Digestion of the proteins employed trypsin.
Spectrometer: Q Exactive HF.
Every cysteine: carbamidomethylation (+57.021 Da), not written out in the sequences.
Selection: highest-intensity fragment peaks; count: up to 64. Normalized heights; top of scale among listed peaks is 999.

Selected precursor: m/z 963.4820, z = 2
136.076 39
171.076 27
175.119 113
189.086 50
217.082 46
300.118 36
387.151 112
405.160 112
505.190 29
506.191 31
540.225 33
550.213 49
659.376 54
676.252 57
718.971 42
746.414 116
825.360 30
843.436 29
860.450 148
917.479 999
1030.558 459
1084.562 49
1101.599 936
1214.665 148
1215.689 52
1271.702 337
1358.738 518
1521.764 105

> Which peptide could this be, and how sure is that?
{"STDTYSGIAIGNSGSNLLR": "high"}

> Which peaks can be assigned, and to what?
m/z 136.076: immonium Y
m/z 171.076: b2-H2O
m/z 175.119: y1
m/z 189.086: b2
m/z 217.082: int TD
m/z 387.151: b4-H2O
m/z 405.160: b4
m/z 550.213: b5-H2O
m/z 659.376: y6
m/z 746.414: y7
m/z 825.360: b8
m/z 843.436: y8-NH3
m/z 860.450: y8
m/z 917.479: y9
m/z 1030.558: y10
m/z 1084.562: y11-NH3
m/z 1101.599: y11
m/z 1271.702: y13
m/z 1358.738: y14

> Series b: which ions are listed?
b2, b4 and b8.